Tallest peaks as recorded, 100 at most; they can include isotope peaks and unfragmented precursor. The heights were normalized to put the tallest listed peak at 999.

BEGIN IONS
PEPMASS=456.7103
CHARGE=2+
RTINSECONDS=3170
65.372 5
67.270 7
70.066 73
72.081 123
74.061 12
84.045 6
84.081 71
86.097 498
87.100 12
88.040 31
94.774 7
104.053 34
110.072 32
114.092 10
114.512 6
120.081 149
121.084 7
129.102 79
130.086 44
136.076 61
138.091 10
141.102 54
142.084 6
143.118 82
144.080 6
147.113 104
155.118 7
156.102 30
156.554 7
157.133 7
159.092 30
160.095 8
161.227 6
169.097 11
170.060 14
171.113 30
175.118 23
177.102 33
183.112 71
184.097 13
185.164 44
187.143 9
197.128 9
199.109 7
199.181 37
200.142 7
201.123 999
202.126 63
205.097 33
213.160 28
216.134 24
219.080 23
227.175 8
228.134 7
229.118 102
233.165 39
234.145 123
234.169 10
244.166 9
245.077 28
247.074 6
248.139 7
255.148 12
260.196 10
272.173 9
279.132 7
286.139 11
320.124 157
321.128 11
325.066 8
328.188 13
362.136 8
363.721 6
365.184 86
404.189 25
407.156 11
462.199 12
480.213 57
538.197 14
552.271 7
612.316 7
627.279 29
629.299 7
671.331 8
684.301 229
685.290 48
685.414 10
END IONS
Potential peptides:
#1 DLGFDMSK	very strong, 99%
PTMs: none | Elemental formula: C39H61N9O14S | Monoisotopic mass: 911.4059 Da | Mass error: +0.2 ppm | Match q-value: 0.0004 | Residues the ladder does not order: D1-L2
Assignments: 201.123 is a2; 86.097 is immonium L/I; 684.301 is y6; 320.124 is GFD internal; 120.081 is immonium F; 234.145 is y2; 147.113 is y1; 229.118 is b2; 365.184 is y3; 143.118 is LG-CO internal; 129.102 is y1-H2O; 84.081 is immonium K-NH3; 202.126 is a2 M+1; 480.213 is y4; 130.086 is y1-NH3; 104.053 is immonium M; 177.102 is GF-CO internal; 205.097 is GF internal; 88.040 is a1; 171.113 is LG internal; 627.279 is y5; 216.134 is y2-H2O; 219.080 is MS internal; 87.100 is immonium L/I M+1; 462.199 is y4-H2O; 286.139 is b3; 321.128 is GFD internal M+1; 121.084 is immonium F M+1; 247.074 is DM internal

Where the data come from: Conditions of this sample: organism: human gut metagenome; material: feces; clinical group: healthy; extract: protein fraction from sequential DNA/RNA/protein extraction, in-gel tryptic digest. Protease used: trypsin. For these measurements the instrument was Q Exactive HF.